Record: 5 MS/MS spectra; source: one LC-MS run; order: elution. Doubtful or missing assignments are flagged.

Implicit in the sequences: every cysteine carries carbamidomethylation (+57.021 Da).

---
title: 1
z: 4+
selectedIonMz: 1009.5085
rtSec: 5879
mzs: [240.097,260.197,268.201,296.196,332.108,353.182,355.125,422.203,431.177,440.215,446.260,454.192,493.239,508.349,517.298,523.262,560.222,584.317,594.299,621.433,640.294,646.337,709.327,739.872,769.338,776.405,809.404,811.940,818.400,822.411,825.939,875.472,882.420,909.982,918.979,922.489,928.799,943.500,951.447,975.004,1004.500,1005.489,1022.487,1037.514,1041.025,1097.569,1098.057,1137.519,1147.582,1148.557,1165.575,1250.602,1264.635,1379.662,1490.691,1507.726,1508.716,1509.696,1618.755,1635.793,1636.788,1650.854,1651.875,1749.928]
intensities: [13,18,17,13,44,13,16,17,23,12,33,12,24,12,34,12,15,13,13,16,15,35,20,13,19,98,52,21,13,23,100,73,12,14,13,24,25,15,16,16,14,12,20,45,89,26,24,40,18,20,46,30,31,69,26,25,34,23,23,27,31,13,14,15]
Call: [Carbamyl]-M[Oxidation]LVVLLQGTREEDDVVSEDLVQQDVQDLYEAGELK
Probability: 90%
Could also be: -
Mass error: +9.2 ppm; Explained intensity: 36%; Protein match: Annexin A6 (ANXA6, P08133); Precursor neutral mass: 4034.005 Da
Identified fragments: 260.20 y2 | 446.26 y4 | 517.30 y5 | 646.34 y6 | 809.40 y7 | 922.49 y8 | 1037.51 y9 | 1165.58 y10 | 1264.64 y11 | 1379.66 y12 | 1507.73 y13 | 1635.79 y14 | 818.40 y14++ | 1148.56 y10-NH3 | 1490.69 y13-NH3 | 1618.76 y14-NH3 | 332.11 int SED | 431.18 int VSED | 1636.79 y14 isotope

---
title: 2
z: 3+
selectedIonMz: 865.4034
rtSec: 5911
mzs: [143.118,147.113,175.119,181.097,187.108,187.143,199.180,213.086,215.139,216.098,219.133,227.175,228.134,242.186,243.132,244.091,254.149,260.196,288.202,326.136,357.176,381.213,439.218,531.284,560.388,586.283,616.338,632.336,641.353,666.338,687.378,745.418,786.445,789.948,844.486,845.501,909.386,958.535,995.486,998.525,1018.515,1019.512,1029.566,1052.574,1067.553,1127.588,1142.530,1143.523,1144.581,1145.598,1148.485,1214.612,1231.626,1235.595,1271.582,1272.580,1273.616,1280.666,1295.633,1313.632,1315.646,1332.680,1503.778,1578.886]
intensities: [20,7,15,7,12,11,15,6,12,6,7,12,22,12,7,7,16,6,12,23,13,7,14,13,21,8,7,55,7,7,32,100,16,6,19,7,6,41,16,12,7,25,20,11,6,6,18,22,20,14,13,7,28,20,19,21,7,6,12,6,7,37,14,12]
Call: LNEDMACSVAGITSDANVLTNELR at M+1
Probability: 85%
Could also be: -
Explained intensity: 44%; Protein match: Proteasome subunit alpha type-4 (PSMA4, P25789); Precursor neutral mass: 2593.188 Da (M+1 peak)
Identified fragments: 175.12 y1 | 288.20 y2 | 531.28 y4 | 632.34 y5 | 745.42 y6 | 844.49 y7 | 958.54 y8 | 1029.57 y9 | 1231.63 y11 | 1332.68 y12 | 228.13 b2 | 357.18 b3 | 1315.65 y12-NH3 | 187.11 int SV | 187.14 int IT-CO | 215.14 int IT | 216.10 int TN | 243.13 int EL | 244.09 int NE

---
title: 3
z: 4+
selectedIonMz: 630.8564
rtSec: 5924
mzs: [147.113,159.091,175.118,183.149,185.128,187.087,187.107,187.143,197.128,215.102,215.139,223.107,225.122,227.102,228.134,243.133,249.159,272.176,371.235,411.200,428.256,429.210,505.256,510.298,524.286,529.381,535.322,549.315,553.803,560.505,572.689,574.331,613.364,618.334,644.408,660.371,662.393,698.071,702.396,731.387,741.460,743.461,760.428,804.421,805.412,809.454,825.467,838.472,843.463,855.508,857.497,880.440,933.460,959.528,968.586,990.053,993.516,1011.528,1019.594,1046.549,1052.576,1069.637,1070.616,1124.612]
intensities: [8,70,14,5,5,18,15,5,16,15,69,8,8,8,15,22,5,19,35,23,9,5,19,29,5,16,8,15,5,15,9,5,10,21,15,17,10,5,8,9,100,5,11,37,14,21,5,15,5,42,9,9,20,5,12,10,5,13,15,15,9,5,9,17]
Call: ELWILNRYLSYTLNPDLIRK
Probability: 99%
Could also be: -
Mass error: +2.6 ppm; Explained intensity: 50%; Protein match: Aminopeptidase N (ANPEP, P15144); Precursor neutral mass: 2519.396 Da
Identified fragments: 147.11 y1 | 529.38 y4 | 644.41 y5 | 741.46 y6 | 371.24 y6++ | 855.51 y7 | 428.26 y7++ | 968.59 y8 | 1069.64 y9 | 535.32 y9++ | 660.37 y11++ | 990.05 y16++ | 698.07 y17+++ | 243.13 b2 | 429.21 b3 | 838.47 y7-NH3 | 225.12 b2-H2O | 411.20 b3-H2O | 524.29 b4-H2O | 215.14 a2 | 228.13 int LN | 159.09 Imm-W
Probable second peptide in the scan: DVLEWIACVR, charge 2, m/z 630.83; its peaks: 175.12 y1 | 215.10 b2 | 505.26 y4 | 804.42 y6 | 933.46 y7 | 1046.55 y8

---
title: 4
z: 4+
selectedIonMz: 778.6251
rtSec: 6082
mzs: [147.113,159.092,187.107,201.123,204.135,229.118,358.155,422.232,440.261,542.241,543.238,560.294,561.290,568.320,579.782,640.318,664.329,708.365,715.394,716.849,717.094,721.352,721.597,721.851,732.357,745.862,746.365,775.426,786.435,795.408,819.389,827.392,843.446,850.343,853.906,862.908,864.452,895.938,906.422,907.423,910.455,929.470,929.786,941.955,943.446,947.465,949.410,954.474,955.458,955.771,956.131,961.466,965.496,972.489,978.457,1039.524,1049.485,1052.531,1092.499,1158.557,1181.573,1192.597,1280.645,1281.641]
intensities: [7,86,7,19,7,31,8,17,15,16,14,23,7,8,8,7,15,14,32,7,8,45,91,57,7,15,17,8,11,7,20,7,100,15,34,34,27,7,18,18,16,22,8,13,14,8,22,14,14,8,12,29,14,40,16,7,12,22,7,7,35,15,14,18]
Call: LDPGSEETQTLVREYFSWEGAFQHVGK at M+1
Probability: 45%
Could also be: LDPGSEETQ[Deamidated]TLVREYFSWEGAFQHVGK (40%)
Protein match: Elongation factor 1-gamma (EEF1G, P26641); Precursor neutral mass: 3110.471 Da (M+1 peak)
Identified fragments under the best match: 147.11 y1 | 204.14 y2 | 440.26 y4 | 568.32 y5 | 715.39 y6 | 786.44 y7 | 843.45 y8 | 422.23 y8++ | 972.49 y9 | 1158.56 y10 | 579.78 y10++ | 961.47 y25+++ | 721.35 y25++++ | 229.12 b2 | 187.11 y2-NH3 | 954.47 y9-H2O | 955.46 y9-NH3 | 201.12 a2 | 159.09 Imm-W | 721.60 y25++++ isotope | 721.85 y25++++ 2nd isotope

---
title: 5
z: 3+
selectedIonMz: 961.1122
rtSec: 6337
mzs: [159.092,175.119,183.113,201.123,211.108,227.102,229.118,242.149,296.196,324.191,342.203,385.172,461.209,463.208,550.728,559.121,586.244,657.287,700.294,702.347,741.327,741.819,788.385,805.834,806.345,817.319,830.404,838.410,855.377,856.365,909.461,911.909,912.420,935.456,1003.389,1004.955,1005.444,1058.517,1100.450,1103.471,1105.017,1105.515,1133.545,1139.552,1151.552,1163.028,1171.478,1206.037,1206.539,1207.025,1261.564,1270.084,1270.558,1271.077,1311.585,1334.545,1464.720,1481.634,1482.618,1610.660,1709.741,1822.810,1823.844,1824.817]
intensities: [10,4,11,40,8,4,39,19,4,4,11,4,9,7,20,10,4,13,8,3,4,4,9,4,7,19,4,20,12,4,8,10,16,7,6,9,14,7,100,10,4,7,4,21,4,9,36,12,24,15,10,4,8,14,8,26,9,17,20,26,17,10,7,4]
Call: EVIQSDSLWLVEFYAPWCGHCQR at M+1
Probability: 90%
Could also be: -
Explained intensity: 65%; Protein match: Protein disulfide-isomerase A6 (PDIA6, Q15084); Precursor neutral mass: 2880.315 Da (M+1 peak)
Identified fragments: 175.12 y1 | 463.21 y3 | 657.29 y5 | 817.32 y6 | 1003.39 y7 | 1100.45 y8 | 550.73 y8++ | 1171.48 y9 | 586.24 y9++ | 1334.55 y10 | 1481.63 y11 | 1610.66 y12 | 805.83 y12++ | 1709.74 y13 | 855.38 y13++ | 1822.81 y14 | 911.91 y14++ | 1004.96 y15++ | 1105.02 y17++ | 1206.04 y19++ | 229.12 b2 | 342.20 b3 | 1058.52 b9 | 1261.56 y20-NH3++ | 211.11 b2-H2O | 324.19 b3-H2O | 201.12 a2 | 242.15 int IQ | 159.09 Imm-W | 1105.52 y17++ isotope | 1206.54 y19++ isotope

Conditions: Species sampled: Homo sapiens. Sample conditions: strain: NB4; material: cells; medium: RPMI-1640; method: label-free nanoLC-MS/MS, Q Exactive, Top10 HCD. Proteins were proteolysed with trypsin. The spectra were recorded with HCD fragmentation.